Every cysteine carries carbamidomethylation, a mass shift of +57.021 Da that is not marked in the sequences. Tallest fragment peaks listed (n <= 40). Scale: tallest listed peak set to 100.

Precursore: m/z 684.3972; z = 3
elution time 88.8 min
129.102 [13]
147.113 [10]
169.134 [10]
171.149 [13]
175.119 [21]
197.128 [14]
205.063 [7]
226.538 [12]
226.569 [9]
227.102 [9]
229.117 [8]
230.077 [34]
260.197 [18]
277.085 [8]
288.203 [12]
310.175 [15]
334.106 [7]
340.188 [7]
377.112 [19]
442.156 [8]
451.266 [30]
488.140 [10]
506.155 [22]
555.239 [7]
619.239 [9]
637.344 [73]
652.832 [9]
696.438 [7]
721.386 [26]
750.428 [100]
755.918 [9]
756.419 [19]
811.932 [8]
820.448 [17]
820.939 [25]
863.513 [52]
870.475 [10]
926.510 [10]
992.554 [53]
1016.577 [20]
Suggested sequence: IGVAEILPEIPVVPADYKK, strong, 90%
Modifications: none | Calculated monoisotopic mass: 2050.1714 Da | Precursor mass error: -0.8 ppm | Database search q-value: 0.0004 | Taxon: Fervidobacterium pennivorans | Precursor neutral mass: 2050.170 Da
Matched peaks:
129.102 [13] y1-H2O
147.113 [10] y1
169.134 [10] ?
171.149 [13] ?
175.119 [21] ?
197.128 [14] ?
205.063 [7] ?
226.538 [12] ?
226.569 [9] ?
227.102 [9] ?
229.117 [8] ?
230.077 [34] ?
260.197 [18] ?
277.085 [8] ?
288.203 [12] ?
310.175 [15] ?
334.106 [7] ?
340.188 [7] ?
377.112 [19] ?
442.156 [8] ?
451.266 [30] ?
488.140 [10] ?
506.155 [22] ?
555.239 [7] ?
619.239 [9] ?
637.344 [73] ?
652.832 [9] ?
696.438 [7] ?
721.386 [26] y6
750.428 [100] ?
755.918 [9] ?
756.419 [19] ?
811.932 [8] ?
820.448 [17] y7
820.939 [25] ?
863.513 [52] ?
870.475 [10] ?
926.510 [10] ?
992.554 [53] ?
1016.577 [20] y9
Looks chimeric with: DGGM(+15.99)EIIWYLR (2+), giving y1 at 175.12 | b3 at 230.08 | y2 at 288.20 | b4 at 377.11 | y3 at 451.27 | b5 at 506.16 | b6 at 619.24 | y4 at 637.34 | y5 at 750.43 | y6 at 863.51 | y7 at 992.55

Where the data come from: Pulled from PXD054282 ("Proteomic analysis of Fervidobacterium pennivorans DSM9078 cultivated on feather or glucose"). Material from Fervidobacterium pennivorans DSM 9078 was analysed. Cleavage enzyme: trypsin. Instrument: Orbitrap Exploris 480.